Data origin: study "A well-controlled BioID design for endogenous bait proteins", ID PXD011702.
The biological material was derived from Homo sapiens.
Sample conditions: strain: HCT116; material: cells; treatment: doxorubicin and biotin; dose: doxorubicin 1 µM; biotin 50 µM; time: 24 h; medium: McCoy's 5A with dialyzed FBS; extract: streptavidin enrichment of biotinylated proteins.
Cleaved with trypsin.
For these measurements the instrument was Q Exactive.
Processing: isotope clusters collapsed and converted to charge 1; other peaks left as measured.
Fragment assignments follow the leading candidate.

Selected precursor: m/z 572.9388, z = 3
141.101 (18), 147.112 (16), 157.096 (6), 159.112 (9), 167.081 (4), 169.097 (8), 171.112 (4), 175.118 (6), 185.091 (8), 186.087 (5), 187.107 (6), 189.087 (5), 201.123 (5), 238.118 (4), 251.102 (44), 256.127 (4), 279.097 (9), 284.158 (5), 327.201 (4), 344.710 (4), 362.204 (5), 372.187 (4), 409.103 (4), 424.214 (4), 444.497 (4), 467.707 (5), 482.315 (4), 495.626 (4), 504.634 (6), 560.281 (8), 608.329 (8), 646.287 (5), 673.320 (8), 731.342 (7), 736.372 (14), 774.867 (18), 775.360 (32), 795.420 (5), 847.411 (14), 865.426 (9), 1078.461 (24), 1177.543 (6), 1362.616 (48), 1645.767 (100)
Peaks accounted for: 147.11: y1 | 467.71: y7++ | 1078.46: y9 | 1177.54: y10 | 646.29: y11++ | 1362.62: y12 | 731.34: y13++ | 774.87: y14++ | 1645.77: y15 | 169.10: b2 | 256.13: b3 | 238.12: b3-H2O | 141.10: a2 | 157.10: int. VG | 159.11: int. SV-CO | 167.08: int. PS-H2O | 171.11: int. VA | 185.09: int. PS | 186.09: int. AN | 187.11: int. SV | 201.12: int. LS | 284.16: int. PSV | 372.19: int. SVAN
Call: APSVANVGSHC(cys)DLSLK (0.80) or something unlisted (0.20)
Observed mass: 1715.795 Da